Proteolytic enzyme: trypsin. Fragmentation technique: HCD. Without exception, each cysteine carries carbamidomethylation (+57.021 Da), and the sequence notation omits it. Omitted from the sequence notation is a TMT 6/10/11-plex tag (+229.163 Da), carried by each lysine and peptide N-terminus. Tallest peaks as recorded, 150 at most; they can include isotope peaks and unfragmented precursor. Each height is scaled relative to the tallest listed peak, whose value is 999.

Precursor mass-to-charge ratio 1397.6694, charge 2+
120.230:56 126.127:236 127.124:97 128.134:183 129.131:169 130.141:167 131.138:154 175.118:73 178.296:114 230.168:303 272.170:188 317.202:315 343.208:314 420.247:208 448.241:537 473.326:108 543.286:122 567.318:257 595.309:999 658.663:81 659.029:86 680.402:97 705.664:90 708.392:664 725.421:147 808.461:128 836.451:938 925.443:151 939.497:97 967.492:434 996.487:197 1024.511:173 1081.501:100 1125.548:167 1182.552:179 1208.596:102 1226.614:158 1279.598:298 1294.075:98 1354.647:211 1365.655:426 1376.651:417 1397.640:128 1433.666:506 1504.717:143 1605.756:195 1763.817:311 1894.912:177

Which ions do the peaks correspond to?
175.118 y(1) +R, 272.170 y(2) +P, 343.208 y(3) +A, 543.286 y(5) +AE, 317.202 b(1) +S, 448.241 b(2) +M, 595.309 b(3) +F, 708.392 b(4) +L, 836.451 b(5) +Q, 967.492 b(6) +M, 1024.511 b(7) +G, 1125.548 b(8) +T, 1226.614 b(9) +T, 925.443 y(11)-CH4SO, 996.487 y(12)-CH4SO, 1182.552 y(14)-CH4SO, 1279.598 y(15)-CH4SO, 1376.651 y(16)-CH4SO, 1433.666 y(17)-CH4SO, 1504.717 y(18)-CH4SO, 1605.756 y(19)-CH4SO, 1763.817 y(21)-CH4SO, 1208.596 b(9)-H2O, 420.247 a(2), 567.318 a(3), 680.402 a(4), 808.461 a(5), 939.497 a(6), 1365.655 parent-CH4SO^2+, 230.168 cleaved tag, 126.127 reporter, 127.124 reporter, 128.134 reporter, 129.131 reporter, 130.141 reporter, 131.138 reporter

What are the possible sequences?
  SMFLQMGTTAGPPGEAGGGAGM(ox)AEAPR 90%

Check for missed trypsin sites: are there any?
Zero missed sites.

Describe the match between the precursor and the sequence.
theoretical_mz=1397.6616; error=+5.6 ppm.

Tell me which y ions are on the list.
y1, y2, y3 and y5.

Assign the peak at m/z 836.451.
m/z 836.451, ion b(5), the first 5 residues (SMFLQ), charge 1+.